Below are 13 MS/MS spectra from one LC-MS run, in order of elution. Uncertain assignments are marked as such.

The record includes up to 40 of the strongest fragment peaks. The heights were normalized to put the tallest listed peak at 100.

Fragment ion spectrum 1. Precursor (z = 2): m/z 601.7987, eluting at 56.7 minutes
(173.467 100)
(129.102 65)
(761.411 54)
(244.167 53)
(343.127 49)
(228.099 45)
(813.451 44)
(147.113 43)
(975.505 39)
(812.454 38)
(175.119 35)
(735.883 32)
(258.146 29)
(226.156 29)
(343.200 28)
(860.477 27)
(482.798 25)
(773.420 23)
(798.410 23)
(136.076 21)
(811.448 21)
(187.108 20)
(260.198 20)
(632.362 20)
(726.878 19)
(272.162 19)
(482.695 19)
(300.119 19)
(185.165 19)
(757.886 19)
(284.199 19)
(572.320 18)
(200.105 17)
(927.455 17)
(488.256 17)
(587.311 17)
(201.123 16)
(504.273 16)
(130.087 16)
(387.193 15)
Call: (fo)-GAADVEKVEEK [very likely]
Mods: formylation on the N-terminus
Precursor mass error: +0.2 ppm
Share of listed intensity explained: 42%
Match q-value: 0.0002
Species: Homo sapiens
What each peak is: 129.102 is y1-H2O; 130.087 is y1-NH3; 147.113 is y1; 200.105 is a3; 228.099 is b3; 258.146 is y2-H2O; 343.127 is b4; 387.193 is y3-H2O; 488.256 is y8^2+; 504.273 is y4; 632.362 is y5; 761.411 is y6; 798.410 is b8; 860.477 is y7; 927.455 is b9; 975.505 is y8

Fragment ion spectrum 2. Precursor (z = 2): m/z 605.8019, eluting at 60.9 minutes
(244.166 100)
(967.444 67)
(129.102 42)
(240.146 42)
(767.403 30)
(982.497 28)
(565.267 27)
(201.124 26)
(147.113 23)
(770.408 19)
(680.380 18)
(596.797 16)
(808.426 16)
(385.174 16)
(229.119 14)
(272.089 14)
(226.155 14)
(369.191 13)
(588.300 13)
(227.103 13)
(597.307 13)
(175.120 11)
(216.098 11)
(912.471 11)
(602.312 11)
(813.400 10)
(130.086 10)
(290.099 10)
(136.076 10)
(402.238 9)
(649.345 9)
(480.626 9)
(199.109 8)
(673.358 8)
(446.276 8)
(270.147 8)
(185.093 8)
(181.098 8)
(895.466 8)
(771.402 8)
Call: (fo)-SSSISSFKDPK [long shot]
What each peak is: 129.102 is y1-H2O; 130.086 is y1-NH3; 147.113 is y1; 226.155 is y2-H2O; 244.166 is y2; 272.089 is b3-H2O; 290.099 is b3; 385.174 is b4-H2O; 596.797 is prec-H2O^2+; 808.426 is y7; 967.444 is b9

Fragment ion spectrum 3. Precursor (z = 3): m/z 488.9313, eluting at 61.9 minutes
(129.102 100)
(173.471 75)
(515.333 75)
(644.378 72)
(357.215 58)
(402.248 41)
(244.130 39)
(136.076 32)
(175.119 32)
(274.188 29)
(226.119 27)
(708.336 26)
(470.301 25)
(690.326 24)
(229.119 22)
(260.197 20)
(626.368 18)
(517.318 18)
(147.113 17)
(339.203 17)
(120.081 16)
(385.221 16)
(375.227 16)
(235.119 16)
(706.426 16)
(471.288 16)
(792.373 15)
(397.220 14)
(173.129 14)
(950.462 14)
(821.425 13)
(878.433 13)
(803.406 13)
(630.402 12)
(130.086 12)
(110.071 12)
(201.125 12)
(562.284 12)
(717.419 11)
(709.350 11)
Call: KPHTES(fo)LELQVR [toss-up]; else KPHT(fo)ESLELQVR [long shot]; else K(fo)PHTESLELQVR [long shot]
Species: Homo sapiens
What each peak is under the best match: 110.071 is Imm-H; 175.119 is y1; 274.188 is y2; 385.221 is y3-NH3; 402.248 is y3; 515.333 is y4; 626.368 is y5-H2O; 644.378 is y5; 690.326 is b6-H2O; 708.336 is b6; 803.406 is b7-H2O; 821.425 is b7; 950.462 is b8

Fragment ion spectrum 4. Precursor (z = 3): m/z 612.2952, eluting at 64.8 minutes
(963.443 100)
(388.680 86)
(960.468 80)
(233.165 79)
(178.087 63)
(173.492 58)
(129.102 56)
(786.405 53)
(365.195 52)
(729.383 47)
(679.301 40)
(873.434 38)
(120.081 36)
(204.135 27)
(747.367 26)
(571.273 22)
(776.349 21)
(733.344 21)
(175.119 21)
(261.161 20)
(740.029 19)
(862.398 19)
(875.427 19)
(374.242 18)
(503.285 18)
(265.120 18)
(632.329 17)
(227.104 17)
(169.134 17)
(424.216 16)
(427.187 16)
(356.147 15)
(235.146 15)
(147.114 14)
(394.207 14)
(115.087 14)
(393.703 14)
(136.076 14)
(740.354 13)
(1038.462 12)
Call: FSK(cm)EEPVSSGPEEAVGK [likely]
What each peak is: 120.081 is Imm-F; 129.102 is y1-H2O; 147.114 is y1; 204.135 is y2; 227.104 is internal-EP; 356.147 is internal-EEP; 365.195 is y7^2+; 374.242 is y4; 388.680 is b6^2+; 393.703 is y8^2+; 427.187 is internal-PEEA; 503.285 is y5; 632.329 is y6; 679.301 is b5; 729.383 is y7; 776.349 is b6; 786.405 is y8; 873.434 is y9; 875.427 is b7; 960.468 is y10

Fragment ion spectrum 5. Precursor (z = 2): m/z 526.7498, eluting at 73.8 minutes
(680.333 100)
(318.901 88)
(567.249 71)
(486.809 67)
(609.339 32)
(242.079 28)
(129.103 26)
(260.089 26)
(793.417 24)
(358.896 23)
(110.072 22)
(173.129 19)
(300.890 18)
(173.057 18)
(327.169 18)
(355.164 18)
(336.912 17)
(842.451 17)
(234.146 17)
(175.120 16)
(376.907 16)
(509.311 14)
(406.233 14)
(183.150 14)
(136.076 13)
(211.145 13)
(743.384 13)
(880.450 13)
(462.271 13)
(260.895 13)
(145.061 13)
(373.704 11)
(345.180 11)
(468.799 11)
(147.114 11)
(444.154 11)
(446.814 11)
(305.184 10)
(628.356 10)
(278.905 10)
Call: N(deam)GSLIC(cm)TASK [near certain]
Mods: deamidation on N1 and carboxymethylation on C6
Precursor mass error: -0.5 ppm
Share of listed intensity explained: 43%
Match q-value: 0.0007
Species: Homo sapiens
What each peak is: 129.103 is y1-H2O; 145.061 is a2; 147.114 is y1; 173.057 is b2; 234.146 is y2; 242.079 is b3-H2O; 260.089 is b3; 305.184 is y3; 355.164 is b4-H2O; 406.233 is y4; 567.249 is y5; 680.333 is y6; 793.417 is y7; 880.450 is y8

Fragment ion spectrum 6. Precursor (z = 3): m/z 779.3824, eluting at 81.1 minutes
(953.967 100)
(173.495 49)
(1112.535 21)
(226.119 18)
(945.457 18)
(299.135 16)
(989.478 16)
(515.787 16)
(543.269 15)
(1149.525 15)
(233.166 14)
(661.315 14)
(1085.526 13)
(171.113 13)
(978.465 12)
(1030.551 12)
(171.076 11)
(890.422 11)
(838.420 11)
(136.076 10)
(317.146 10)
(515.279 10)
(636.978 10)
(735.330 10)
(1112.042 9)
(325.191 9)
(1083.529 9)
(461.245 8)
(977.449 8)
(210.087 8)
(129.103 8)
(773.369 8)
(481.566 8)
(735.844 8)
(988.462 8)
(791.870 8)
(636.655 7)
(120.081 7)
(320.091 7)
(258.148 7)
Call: none found

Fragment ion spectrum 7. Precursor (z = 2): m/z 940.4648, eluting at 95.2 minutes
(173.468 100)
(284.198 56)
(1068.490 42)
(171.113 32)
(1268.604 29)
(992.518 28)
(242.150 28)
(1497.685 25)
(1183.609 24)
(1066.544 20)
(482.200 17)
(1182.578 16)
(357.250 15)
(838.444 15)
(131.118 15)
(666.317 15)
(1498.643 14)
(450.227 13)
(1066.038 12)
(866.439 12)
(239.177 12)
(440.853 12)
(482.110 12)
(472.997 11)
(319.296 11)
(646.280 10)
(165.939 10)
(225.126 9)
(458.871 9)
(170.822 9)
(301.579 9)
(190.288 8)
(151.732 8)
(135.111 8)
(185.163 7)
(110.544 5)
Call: VALVNDSLSDVTS(fo)TTSSR [long shot]; else VALVNDSLSDVTST(fo)TSSR [long shot]; else VALVNDSLSDVTSTTS(fo)SR [long shot]; else VALVNDSLSDVTSTTSS(fo)R [long shot]
What each peak is under the best match: 171.113 is b2; 284.198 is b3; 450.227 is y4; 666.317 is y6; 866.439 is y8; 1068.490 is y10; 1268.604 is y12; 1497.685 is y14

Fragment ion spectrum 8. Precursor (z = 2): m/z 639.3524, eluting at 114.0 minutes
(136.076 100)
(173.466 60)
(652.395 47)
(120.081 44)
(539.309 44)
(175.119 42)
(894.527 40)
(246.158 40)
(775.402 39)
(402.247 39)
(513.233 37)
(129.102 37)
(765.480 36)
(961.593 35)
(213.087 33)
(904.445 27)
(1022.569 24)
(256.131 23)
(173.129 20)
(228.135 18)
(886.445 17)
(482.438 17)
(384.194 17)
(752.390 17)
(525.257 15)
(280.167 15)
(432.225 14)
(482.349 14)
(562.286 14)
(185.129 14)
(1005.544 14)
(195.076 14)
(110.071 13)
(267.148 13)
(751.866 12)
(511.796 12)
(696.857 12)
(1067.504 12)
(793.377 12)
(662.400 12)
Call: (fo)-NLQEILHGAVR [very likely]
Mods: formylation on the N-terminus
Precursor mass error: +1.1 ppm
Share of listed intensity explained: 38%
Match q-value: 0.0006
Species: Homo sapiens
What each peak is: 110.071 is Imm-H; 175.119 is y1; 228.135 is a2; 256.131 is b2; 384.194 is b3; 402.247 is y4; 511.796 is y9^2+; 513.233 is b4; 539.309 is y5; 652.395 is y6; 765.480 is y7; 894.527 is y8; 1005.544 is y9-NH3; 1022.569 is y9

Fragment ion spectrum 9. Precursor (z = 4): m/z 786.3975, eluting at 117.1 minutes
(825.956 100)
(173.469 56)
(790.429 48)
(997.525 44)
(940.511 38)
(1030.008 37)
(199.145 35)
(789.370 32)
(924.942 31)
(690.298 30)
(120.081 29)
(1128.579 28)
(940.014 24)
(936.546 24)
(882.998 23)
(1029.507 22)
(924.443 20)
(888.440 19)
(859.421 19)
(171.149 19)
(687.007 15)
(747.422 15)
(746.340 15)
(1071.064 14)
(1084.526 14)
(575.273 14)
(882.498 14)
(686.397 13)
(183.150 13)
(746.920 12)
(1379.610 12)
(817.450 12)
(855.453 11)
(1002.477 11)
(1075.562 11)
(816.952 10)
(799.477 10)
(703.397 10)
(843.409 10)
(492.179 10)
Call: (fo)-TSKETDVVNFDDIASSENLLHLTANRPK [toss-up]; else TS(fo)KETDVVNFDDIASSENLLHLTANRPK [long shot]; else T(fo)SKETDVVNFDDIASSENLLHLTANRPK [long shot]; else TSKET(fo)DVVNFDDIASSENLLHLTANRPK [long shot]
Species: Homo sapiens
What each peak is under the best match: 120.081 is Imm-F; 171.149 is internal-VV-CO; 199.145 is internal-VV; 492.179 is internal-NFDD; 575.273 is b5; 686.397 is y6; 690.298 is b6; 703.397 is y12^2+; 746.920 is y13^2+; 747.422 is y13^2+ iso1; 789.370 is b7; 790.429 is y14^2+; 799.477 is y7; 816.952 is y15-H2O^2+; 817.450 is y15-NH3^2+; 825.956 is y15^2+; 882.498 is y16^2+; 882.998 is y16^2+ iso1; 888.440 is b8; 936.546 is y8; 940.014 is y17^2+; 940.511 is y17^2+ iso1; 997.525 is y18^2+; 1002.477 is b9; 1071.064 is y19^2+; 1379.610 is b12

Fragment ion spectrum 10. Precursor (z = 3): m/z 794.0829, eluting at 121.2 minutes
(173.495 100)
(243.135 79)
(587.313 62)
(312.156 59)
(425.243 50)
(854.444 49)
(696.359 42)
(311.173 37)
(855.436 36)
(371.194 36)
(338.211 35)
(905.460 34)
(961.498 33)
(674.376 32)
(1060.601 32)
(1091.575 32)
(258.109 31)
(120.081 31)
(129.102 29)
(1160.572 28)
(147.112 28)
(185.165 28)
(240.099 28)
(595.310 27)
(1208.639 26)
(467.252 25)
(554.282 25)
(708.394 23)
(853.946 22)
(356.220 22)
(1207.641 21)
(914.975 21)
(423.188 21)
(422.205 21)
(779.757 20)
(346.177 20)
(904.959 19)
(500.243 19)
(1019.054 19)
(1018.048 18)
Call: TPFLLVGTQIDLRDDPSTIEK + a sodium ion in place of a proton (+21.982 Da) (site open) [toss-up]
What each peak is: 120.081 is Imm-F; 129.102 is y1-H2O; 147.112 is y1; 346.177 is b3; 587.313 is y10^2+; 674.376 is y6; 853.946 is b15^2+; 855.436 is y15^2+; 904.959 is y16^2+; 905.460 is y16^2+ iso1; 961.498 is y17^2+; 1018.048 is y18^2+; 1091.575 is y19^2+; 1207.641 is b11; 1208.639 is b11 iso1

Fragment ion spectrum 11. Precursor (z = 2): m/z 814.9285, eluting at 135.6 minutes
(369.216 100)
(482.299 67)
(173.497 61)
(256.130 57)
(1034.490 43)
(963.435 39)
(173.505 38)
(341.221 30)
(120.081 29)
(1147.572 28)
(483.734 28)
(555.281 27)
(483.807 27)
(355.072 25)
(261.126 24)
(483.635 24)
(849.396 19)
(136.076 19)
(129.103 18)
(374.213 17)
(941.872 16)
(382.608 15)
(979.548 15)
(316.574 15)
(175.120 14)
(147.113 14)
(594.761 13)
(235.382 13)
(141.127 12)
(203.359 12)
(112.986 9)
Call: (fo)-NLLLLANSTEEQQK [very likely]
Mods: formylation on the N-terminus
Precursor mass error: +0.4 ppm
Share of listed intensity explained: 48%
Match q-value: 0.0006
Species: Homo sapiens
What each peak is: 129.103 is y1-H2O; 147.113 is y1; 256.130 is b2; 341.221 is a3; 369.216 is b3; 482.299 is b4; 849.396 is y7; 963.435 is y8; 1034.490 is y9; 1147.572 is y10

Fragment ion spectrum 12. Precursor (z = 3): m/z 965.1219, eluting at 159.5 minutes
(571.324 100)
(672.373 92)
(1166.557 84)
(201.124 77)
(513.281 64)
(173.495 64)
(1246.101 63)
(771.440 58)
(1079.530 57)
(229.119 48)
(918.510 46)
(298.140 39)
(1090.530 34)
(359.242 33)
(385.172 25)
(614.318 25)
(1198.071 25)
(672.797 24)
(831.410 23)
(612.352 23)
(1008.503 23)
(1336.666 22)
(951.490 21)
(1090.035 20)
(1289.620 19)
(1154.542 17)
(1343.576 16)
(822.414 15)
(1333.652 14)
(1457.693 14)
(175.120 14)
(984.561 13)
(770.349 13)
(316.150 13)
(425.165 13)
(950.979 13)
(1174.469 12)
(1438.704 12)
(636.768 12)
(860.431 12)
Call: unidentified

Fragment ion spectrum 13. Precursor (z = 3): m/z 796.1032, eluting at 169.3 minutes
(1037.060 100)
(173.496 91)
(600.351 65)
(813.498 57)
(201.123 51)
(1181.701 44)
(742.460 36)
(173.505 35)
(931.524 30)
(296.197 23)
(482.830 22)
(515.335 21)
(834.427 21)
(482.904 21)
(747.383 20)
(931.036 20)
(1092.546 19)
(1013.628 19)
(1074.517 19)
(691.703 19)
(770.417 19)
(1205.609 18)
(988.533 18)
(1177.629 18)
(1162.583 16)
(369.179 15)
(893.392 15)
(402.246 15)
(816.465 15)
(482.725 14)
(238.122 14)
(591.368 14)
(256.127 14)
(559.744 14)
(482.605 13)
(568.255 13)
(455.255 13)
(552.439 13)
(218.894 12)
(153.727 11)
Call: LSLPDNDLTTLPASIANLINLR plus a sodium ion in place of a proton (+21.982 Da), site not determined [toss-up]
What each peak is: 201.123 is b2; 296.197 is b3-H2O; 402.246 is y3; 515.335 is y4; 591.368 is y11^2+; 691.703 is y19^3+; 742.460 is y6; 813.498 is y7; 988.533 is y18^2+; 1013.628 is y9; 1037.060 is y19^2+; 1074.517 is b10-H2O; 1092.546 is b10; 1181.701 is y11; 1205.609 is b11

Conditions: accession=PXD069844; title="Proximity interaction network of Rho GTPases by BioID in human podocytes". The analysed material came from Homo sapiens. Sample conditions: material: immortalized podocytes, streptavidin pulldown; treatment: BioID bait Cdc42; genotype: wild type. Digested with trypsin. Instrument | Orbitrap Fusion.